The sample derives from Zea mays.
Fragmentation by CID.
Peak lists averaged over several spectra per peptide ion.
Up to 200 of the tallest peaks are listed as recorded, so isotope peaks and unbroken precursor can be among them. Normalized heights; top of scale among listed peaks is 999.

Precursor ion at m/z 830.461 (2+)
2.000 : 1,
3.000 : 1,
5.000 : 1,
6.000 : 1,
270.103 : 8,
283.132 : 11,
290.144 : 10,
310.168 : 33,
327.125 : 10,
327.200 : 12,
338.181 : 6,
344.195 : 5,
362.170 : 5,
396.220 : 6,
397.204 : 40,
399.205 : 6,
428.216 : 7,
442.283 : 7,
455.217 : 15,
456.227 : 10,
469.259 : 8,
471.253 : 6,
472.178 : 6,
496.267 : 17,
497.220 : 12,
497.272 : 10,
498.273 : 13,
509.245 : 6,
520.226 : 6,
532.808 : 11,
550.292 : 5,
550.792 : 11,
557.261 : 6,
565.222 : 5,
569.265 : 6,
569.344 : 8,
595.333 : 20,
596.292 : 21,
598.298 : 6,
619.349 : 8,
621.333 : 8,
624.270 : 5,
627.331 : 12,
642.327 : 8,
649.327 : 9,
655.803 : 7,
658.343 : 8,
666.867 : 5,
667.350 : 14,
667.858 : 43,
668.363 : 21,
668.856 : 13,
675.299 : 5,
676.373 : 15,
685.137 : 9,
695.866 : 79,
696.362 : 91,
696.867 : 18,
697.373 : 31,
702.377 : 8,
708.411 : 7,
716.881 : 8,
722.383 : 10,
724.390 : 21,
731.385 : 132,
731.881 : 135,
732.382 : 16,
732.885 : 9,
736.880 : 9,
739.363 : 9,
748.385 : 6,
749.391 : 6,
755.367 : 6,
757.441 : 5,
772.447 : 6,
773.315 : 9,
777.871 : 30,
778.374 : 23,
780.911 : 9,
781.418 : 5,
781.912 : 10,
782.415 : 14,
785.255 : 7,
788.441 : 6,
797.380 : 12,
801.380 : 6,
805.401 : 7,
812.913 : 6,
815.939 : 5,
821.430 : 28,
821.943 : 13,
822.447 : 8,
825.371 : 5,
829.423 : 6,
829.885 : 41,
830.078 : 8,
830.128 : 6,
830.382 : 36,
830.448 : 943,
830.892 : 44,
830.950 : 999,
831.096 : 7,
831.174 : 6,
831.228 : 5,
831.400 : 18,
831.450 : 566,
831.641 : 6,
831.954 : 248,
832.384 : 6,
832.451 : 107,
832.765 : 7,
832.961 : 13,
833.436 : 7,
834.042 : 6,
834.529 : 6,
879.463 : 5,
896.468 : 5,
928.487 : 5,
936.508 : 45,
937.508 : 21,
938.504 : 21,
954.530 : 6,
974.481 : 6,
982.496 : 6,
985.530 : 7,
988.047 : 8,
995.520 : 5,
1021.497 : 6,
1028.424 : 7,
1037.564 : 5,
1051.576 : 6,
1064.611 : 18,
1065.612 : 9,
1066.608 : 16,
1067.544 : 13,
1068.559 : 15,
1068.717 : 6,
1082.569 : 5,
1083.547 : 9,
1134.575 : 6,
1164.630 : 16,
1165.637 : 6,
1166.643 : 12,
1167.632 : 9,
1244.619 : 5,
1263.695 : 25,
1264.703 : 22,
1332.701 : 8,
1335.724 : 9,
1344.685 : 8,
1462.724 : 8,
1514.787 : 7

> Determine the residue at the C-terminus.
K, that is, lysine.

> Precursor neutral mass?
Taking the proton mass 1.00728 off the m/z and then multiplying by 2 gives 1658.907 Da.

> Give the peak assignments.
830.950 parent^2 isotope, 830.448 parent^2, 731.881 y14^2 isotope, 731.385 y14^2, 696.362 y13^2 isotope, 695.866 y13^2, 936.508 y8, 397.204 y3, 310.168 y2, 821.430 b9, 1263.695 b13, 1264.703 b13 isotope, 596.292 b7, 937.508 y8 isotope, 724.390 b8, 938.504 y8 2nd isotope, 595.333 y5, 696.867 y13^2 2nd isotope, 1064.611 y9, 496.267 y4, 1164.630 b12, 732.382 y14^2 2nd isotope, 782.415 y15^2 3rd isotope, 667.350 y12^2, 821.943 parent-NH3^2, 327.200 b4, 532.808 y9^2, 283.132 int. AGPG, 327.125 int. GPGD, 497.272 y4 isotope, 722.383 y14-H2O^2, 781.912 y15^2 2nd isotope, 1065.612 y9 isotope, 780.911 y15^2, 732.885 y14^2 3rd isotope, 658.343 y12-H2O^2, 822.447 parent-NH3^2 isotope, 1332.701 b14-H2O, 270.103 int. PGD, 708.411 y6, 748.385 b15-H2O^2, 1165.637 b12 isotope, 781.418 y15^2 isotope, 666.867 b14-H2O^2, 344.195 int. MIV

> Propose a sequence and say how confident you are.
VVAGPGDKPMIVVSYK - 0.99

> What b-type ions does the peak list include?
b4, b7, b8, b9, b12 and b13.

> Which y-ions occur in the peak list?
y2, y3, y4, y5, y6, y8, y9, y12, y13, y14 and y15.